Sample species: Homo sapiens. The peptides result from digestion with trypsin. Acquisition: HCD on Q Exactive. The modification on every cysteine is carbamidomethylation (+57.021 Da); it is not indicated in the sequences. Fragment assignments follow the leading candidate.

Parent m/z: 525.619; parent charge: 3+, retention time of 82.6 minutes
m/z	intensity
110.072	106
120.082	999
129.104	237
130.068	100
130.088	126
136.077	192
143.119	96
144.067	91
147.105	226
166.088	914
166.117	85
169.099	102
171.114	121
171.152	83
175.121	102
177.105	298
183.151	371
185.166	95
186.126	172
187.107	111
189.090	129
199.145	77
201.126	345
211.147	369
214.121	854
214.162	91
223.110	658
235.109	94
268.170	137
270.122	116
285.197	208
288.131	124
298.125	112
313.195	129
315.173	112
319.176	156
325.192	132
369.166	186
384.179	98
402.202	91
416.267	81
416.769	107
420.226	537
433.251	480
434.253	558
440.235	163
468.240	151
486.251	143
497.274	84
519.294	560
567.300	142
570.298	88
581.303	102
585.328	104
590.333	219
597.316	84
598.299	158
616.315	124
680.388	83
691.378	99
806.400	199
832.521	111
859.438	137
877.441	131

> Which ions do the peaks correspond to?
175.121  y1
319.176  y3
420.226  y4
519.294  y5
590.333  y6
691.378  y7
806.400  y8
877.441  y9
859.438  y9-H2O
298.125  b2-H2O
369.166  b3-H2O
567.300  b5-H2O
680.388  b6-H2O

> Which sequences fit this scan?
EWAVVLADTAVTSGR
Probability correct: 99%

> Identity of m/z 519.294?
m/z 519.294 is labelled y5, which refers to the last 5 residues (VTSGR), charge 1+.

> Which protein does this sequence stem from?
SPRY domain-containing protein 4 (SPRYD4, Q8WW59), residues 73 to 87.